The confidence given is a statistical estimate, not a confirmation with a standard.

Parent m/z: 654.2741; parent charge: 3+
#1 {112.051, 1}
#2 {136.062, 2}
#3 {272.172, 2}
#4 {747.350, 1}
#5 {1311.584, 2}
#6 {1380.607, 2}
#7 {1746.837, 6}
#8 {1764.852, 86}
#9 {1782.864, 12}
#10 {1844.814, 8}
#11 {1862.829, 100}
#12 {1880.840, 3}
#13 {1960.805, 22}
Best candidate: GS[+79.9663]REPSYHGSRDS[+79.9663]LPR
Conf.: very low, 15%
Other contenders: GSREPS[+79.9663]YHGSRDS[+79.9663]LPR (very low, 10%); GSREPSYHGS[+79.9663]RDS[+79.9663]LPR (very low, 10%); GS[+79.9663]REPSYHGS[+79.9663]RDSLPR (very low, 5%)
Observed mass: 1959.800 Da
Peak identities (first sequence):
#1 {112.051, 1} "?"
#2 {136.062, 2} "?"
#3 {272.172, 2} "y2"
#4 {747.350, 1} "?"
#5 {1311.584, 2} "b12-H3PO4"
#6 {1380.607, 2} "?"
#7 {1746.837, 6} "?"
#8 {1764.852, 86} "?"
#9 {1782.864, 12} "?"
#10 {1844.814, 8} "?"
#11 {1862.829, 100} "?"
#12 {1880.840, 3} "?"
#13 {1960.805, 22} "precursor"

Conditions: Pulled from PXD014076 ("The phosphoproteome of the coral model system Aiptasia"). In terms of species, the sample is from Exaiptasia diaphana. Sample details: material: whole anemones; extract: TiO2 phosphopeptide enrichment after high pH fractionation. The protease used was trypsin. Fragment m/z values are singly charged equivalents where a charge could be assigned, and as recorded otherwise.